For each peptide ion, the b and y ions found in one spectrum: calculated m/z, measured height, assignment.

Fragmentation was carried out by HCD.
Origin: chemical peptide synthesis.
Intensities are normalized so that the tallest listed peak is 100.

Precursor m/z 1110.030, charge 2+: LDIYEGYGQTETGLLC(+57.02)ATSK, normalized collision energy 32
147.11   9 y1, 229.12   64 b2, 234.14   20 y2, 335.19   26 y3
342.20   56 b3, 406.23   25 y4, 505.27   6 b4, 566.26   88 y5
634.31   4 b5, 679.34   75 y6, 691.33   12 b6, 792.43   14 y7
849.45   58 y8, 854.39   10 b7, 911.41   3 b8, 950.50   55 y9
1079.54   41 y10, 1180.59   65 y11, 1308.65   16 y12, 1365.67   100 y13
1528.73   25 y14, 1585.75   63 y15, 1714.80   16 y16, 1877.86   5 y17

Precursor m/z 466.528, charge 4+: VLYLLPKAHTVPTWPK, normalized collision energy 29
147.11   27 y1, 213.16   35 b2, 244.17   52 y2, 314.68   24 y5++
376.22   9 b3, 414.27   8 b7++, 430.24   12 y3, 458.93   7 y12+++
483.26   4 y8++, 489.31   9 b4, 531.29   5 y4, 550.98   21 y14+++
568.84   11 b10++, 582.83   11 y10++, 588.68   21 y15+++, 618.38   5 b11++
628.35   82 y5, 631.36   100 y11++, 687.90   60 y12++, 727.41   11 y6
744.44   44 y13++, 825.97   16 y14++, 828.46   9 y7, 965.52   5 y8
1036.56   5 y9, 1164.65   6 y10

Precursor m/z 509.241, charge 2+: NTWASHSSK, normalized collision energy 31
147.11   8 y1, 216.10   35 b2, 234.14   7 y2, 321.18   17 y3
401.70   18 y7++, 402.18   7 b3, 452.22   25 y8++, 458.24   13 y4
473.21   2 b4, 545.27   35 y5, 616.30   80 y6, 697.31   2 b6
802.38   100 y7, 871.37   1 b8, 903.43   7 y8

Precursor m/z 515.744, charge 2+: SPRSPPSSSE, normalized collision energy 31
148.06   69 y1, 235.09   87 y2, 263.14   35 b5++, 311.67   13 b6++
322.12   14 y3, 341.19   12 b3, 355.19   11 b7++, 398.70   8 b8++
428.23   27 b4, 442.22   10 b9++, 506.21   8 y5, 525.28   9 b5
603.26   12 y6, 709.36   71 b7, 796.39   100 b8, 883.43   36 b9

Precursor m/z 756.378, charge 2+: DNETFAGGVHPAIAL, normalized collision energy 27
132.10   13 y1, 203.14   34 y2, 230.08   93 b2, 316.22   4 y3
359.12   63 b3, 460.17   42 b4, 484.31   35 y5, 526.80   2 y11++
577.32   1 y12++, 598.77   2 b12++, 607.24   11 b5, 621.37   24 y6
641.84   2 y13++, 655.31   3 b13++, 678.27   12 b6, 690.83   3 b14++
720.44   5 y7, 735.29   3 b7, 777.46   20 y8, 792.32   2 b8
834.48   100 y9, 891.38   2 b9, 905.52   100 y10, 1028.44   7 b10
1052.59   76 y11, 1153.64   49 y12, 1196.53   6 b12, 1282.68   11 y13
1309.62   15 b13, 1380.65   2 b14

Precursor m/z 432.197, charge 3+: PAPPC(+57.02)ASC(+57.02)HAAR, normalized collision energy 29
169.10   25 b2, 175.12   7 y1, 227.63   5 y4++, 246.16   5 y2
307.65   1 y5++, 317.19   14 y3, 351.16   1 y6++, 386.68   3 y7++
454.25   10 y4, 466.69   21 y8++, 515.22   100 y9++, 563.75   96 y10++
599.27   2 y11++, 614.28   5 y5, 701.31   12 y6, 772.35   18 y7
932.38   15 y8, 1029.44   19 y9

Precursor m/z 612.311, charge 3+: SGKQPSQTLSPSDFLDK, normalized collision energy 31
145.06   5 b2, 147.11   7 y1, 249.64   1 b5++, 262.14   11 y2
273.16   11 b3, 293.15   2 b6++, 357.18   4 b7++, 375.22   10 y3
401.21   27 b4, 407.71   16 b8++, 411.21   52 y7++, 454.72   10 y8++
464.25   4 b9++, 498.27   4 b5, 507.76   5 b10++, 522.29   18 y4
585.30   9 b6, 637.32   11 y5, 713.36   15 b7, 724.35   28 y6
814.41   24 b8, 821.40   100 y7, 874.45   2 y16++, 908.44   97 y8
927.49   5 b9, 1014.52   3 b10, 1021.52   21 y9, 1122.57   12 y10

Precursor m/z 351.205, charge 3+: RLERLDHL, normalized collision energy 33
132.10   8 y1, 269.16   2 y2, 270.19   3 b2, 278.17   11 b4++
334.71   3 b5++, 392.23   100 b6++, 399.24   5 b3, 460.76   6 b7++
783.45   1 b6

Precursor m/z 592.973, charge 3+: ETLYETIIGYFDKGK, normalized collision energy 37
147.11   1 y1, 204.13   12 y2, 231.10   16 b2, 297.67   1 y5++
332.23   30 y3, 344.18   10 b3, 379.20   5 y6++, 407.71   5 y7++
447.26   17 y4, 464.25   7 y8++, 507.24   8 b4, 571.32   5 y10++
594.32   29 y5, 635.84   5 y11++, 717.37   4 y12++, 757.39   15 y6
814.41   100 y7, 927.49   63 y8, 1040.58   14 y9, 1141.63   12 y10
1270.67   4 y11

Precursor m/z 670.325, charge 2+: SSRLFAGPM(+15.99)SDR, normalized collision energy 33
175.12   100 y1, 331.17   31 b3, 377.18   8 y3, 591.32   15 b5
662.36   23 b6, 678.29   15 y6, 719.38   23 b7, 749.32   23 y7
896.39   15 y8, 1009.48   15 y9, 1165.53   15 b11

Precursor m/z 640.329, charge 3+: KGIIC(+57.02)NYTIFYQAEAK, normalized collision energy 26
147.11   5 y1, 218.15   8 y2, 299.21   1 b3, 347.19   4 y3
355.18   6 y6++, 412.29   9 b4, 418.23   13 y4, 425.22   8 b7++
428.71   16 y7++, 475.74   21 b8++, 485.26   3 y8++, 546.29   23 y5
572.32   6 b5, 686.37   20 b6, 709.35   59 y6, 849.43   20 b7
851.42   3 b14++, 856.42   100 y7, 950.48   38 b8, 969.50   36 y8
1063.56   34 b9, 1070.55   15 y9, 1210.63   7 b10

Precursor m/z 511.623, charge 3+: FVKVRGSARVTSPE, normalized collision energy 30
148.06   8 y1, 245.11   19 y2, 247.14   6 b2, 332.15   1 y3
530.28   2 y10++, 579.81   12 y11++, 601.36   2 b11++, 643.86   100 y12++
644.88   50 b12++, 693.40   26 b13++